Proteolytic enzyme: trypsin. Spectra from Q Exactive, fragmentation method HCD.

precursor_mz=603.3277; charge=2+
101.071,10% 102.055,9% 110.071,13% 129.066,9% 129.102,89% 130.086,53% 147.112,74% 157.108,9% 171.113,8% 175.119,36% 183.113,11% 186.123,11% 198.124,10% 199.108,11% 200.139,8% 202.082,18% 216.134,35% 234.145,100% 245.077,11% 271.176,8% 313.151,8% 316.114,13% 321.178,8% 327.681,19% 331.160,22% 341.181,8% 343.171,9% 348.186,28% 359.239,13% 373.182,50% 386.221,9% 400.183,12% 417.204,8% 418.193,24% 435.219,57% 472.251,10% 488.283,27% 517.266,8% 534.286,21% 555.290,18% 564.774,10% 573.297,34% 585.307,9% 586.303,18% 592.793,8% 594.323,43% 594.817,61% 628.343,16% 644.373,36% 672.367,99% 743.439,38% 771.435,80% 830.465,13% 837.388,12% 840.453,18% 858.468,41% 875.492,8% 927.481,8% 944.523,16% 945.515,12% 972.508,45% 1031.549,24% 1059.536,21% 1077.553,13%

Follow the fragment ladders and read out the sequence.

The neutral mass of the precursor (m/z 603.3277, 2+) is 1204.641 Da.

The y-ion series, read from the C-terminus, with a start of 19.018 (water plus a proton):
y1 147.112: +128.094 = K
y2 234.145: +87.033 = S
y3 348.186: +114.041 = N
y4 435.219: +87.033 = S
y5 534.286: +99.067 = V
Taking the last y ion from MH+ leaves 671.36 = an open gap

b series, read from the N-terminus, starting from a proton (1.007):
b 373.182: +372.175 = maybe W + W
b 472.251: +99.069 = V
b 573.297: +101.046 = T
b 672.367: +99.070 = V
b 771.435: +99.068 = V
b 858.468: +87.033 = S
b 972.508: +114.040 = N
b 1059.536: +87.028 = S
Subtract the last b ion from the whole peptide (MH+, less water): 128.10 = K

The steps fix (372.175 Da)VTVVSNSK, where a mass stands for residues that they leave open.

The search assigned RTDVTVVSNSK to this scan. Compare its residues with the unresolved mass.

Gap 372.175 -> RTD (372.176)
Calculated mass 1204.641 Da; observed 1204.641 Da.

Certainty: 99%
Ion assignments: {"234.145": "y(2)", "672.367": "b(6)", "129.102": "y(1)-H2O", "771.435": "b(7)", "147.112": "y(1)", "594.817": "precursor-NH3^2", "435.219": "y(4)", "130.086": "y(1)-NH3", "373.182": "b(3)", "972.508": "b(9)", "594.323": "precursor-H2O^2", "858.468": "b(8)", "743.439": "a(7)", "644.373": "a(6)", "216.134": "y(2)-H2O", "573.297": "b(5)", "348.186": "y(3)", "418.193": "y(4)-NH3", "1031.549": "a(10)", "331.160": "y(3)-NH3", "1059.536": "b(10)", "534.286": "y(5)", "327.681": "b(6)-H2O^2", "555.290": "b(5)-H2O", "840.453": "b(8)-H2O", "202.082": "int(SN)", "472.251": "b(4)", "386.221": "b(7)^2", "517.266": "y(5)-NH3", "417.204": "y(4)-H2O"}